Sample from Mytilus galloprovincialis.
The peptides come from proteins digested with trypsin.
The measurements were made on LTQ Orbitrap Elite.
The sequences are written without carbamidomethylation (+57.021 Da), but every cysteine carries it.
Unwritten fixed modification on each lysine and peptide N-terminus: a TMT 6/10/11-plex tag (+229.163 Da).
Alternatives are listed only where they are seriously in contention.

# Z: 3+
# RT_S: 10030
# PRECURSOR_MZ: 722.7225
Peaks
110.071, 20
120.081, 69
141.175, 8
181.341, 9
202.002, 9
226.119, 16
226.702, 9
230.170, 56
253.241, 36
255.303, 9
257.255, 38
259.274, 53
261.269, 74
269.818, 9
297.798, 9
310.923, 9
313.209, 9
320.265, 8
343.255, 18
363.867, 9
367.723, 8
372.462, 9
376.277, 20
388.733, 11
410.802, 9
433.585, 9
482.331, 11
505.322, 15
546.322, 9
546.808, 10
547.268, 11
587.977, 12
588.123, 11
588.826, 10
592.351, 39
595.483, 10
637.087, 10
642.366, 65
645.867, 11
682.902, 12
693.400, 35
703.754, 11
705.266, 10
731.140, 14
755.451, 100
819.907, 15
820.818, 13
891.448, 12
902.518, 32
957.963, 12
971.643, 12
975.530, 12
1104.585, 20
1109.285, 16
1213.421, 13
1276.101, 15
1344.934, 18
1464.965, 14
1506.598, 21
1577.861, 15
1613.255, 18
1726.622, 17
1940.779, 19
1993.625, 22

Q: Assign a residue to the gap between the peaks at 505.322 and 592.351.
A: The peaks are 87.029 apart, matching serine (S) with residue mass 87.032.

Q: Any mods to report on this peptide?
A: No, there is none to report.

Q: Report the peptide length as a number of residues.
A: A total of 16 residues.

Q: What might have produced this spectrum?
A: IPSDLFAMSGPQTSEK
Confidence: firm, 99%

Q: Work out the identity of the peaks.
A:
- 376.277: y1 +K
- 505.322: y2 +E
- 592.351: y3 +S
- 693.400: y4 +T
- 975.530: y7 +GPQ
- 343.255: b1 +I
- 642.366: b4 +PSD
- 755.451: b5 +L
- 902.518: b6 +F
- 120.081: immonium F
- 230.170: whole tag

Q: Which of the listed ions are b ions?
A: b1, b4, b5 and b6.

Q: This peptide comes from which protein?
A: Fibulin-1 (MGAL_10B031799, A0A8B6GX54), residues 717 to 732.

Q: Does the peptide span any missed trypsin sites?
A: No, none.

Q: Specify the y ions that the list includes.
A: y1, y2, y3, y4 and y7.